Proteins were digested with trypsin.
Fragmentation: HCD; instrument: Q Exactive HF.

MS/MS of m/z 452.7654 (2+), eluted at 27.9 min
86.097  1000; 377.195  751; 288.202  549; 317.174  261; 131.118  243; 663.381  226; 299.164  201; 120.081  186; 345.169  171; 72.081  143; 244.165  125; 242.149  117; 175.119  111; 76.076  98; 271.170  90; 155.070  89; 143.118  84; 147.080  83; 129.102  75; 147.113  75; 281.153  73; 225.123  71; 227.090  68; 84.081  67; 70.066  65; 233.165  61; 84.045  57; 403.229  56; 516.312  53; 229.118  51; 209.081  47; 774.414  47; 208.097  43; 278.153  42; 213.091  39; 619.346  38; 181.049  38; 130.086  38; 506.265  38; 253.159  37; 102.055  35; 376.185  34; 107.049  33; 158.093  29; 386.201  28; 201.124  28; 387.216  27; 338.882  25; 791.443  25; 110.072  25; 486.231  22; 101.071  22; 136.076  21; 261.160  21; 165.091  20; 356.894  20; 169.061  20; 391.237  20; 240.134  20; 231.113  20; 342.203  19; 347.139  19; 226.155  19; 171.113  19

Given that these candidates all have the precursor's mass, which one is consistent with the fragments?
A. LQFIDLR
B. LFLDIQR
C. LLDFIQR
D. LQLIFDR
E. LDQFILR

A

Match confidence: 99%
Peak annotations:
immonium Q-NH3: 84.045
immonium L/I: 86.097
immonium Q: 101.071
immonium F: 120.081
y1-NH3: 158.093
y1: 175.119
int ID-CO: 201.124
b2-NH3: 225.123
int ID: 229.118
int FI-CO: 233.165
b2: 242.149
int FI: 261.160
y2: 288.202
int IDL: 342.203
int FID: 376.185
y3-NH3: 386.201
y6-H2O 2+: 387.216
y3: 403.229
y4: 516.312
y5: 663.381
y6-NH3: 774.414
y6: 791.443